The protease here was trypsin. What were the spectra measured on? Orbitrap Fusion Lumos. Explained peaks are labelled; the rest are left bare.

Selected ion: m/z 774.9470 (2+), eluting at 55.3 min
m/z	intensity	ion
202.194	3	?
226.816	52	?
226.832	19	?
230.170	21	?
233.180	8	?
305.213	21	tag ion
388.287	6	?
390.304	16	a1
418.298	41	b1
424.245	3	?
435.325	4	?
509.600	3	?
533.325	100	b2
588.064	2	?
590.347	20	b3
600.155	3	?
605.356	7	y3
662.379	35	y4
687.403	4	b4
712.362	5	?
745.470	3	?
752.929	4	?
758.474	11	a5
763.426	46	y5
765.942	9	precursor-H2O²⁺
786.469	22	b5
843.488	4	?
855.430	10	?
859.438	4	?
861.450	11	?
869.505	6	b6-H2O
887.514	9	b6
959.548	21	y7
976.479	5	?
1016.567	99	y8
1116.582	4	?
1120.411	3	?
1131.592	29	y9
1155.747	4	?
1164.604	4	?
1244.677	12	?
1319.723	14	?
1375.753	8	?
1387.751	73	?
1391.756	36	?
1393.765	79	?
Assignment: [TMTpro]-LDGPVTGN[Ammonia-loss]GK[TMTpro]
How sure: 70%
Could also be: something unlisted, 30%